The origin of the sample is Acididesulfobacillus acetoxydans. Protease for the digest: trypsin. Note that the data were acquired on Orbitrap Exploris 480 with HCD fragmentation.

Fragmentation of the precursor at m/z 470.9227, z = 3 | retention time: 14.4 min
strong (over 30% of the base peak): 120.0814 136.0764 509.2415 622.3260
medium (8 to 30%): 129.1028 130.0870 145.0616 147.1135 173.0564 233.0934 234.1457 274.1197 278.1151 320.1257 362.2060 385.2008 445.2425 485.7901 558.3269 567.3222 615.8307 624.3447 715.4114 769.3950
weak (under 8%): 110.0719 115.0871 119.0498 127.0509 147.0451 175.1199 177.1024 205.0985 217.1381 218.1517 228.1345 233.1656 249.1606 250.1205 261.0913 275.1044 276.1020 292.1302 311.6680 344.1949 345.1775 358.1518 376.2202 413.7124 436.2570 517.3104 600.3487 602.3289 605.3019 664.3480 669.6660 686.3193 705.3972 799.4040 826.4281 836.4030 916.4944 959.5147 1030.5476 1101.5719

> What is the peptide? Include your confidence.
YNYVRPEISAAK (prob. 0.99)

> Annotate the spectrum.
y1-H2O: 129.1028
y1-NH3: 130.0870
imm Y: 136.0764
y1: 147.1135
y2: 218.1517
a2: 250.1205
b2-NH3: 261.0913
b2: 278.1151
y4: 376.2202
y8^2: 436.2570
y9^2: 485.7901
y10^2: 567.3222
y11-NH3^2: 615.8307
y11^2: 624.3447
Looks chimeric with: DGFLM(ox)QSK (2+), giving b2 173.0564, y2 234.1457, b3 320.1257, y3 362.2060, y4 509.2415, y5 622.3260, y6 769.3950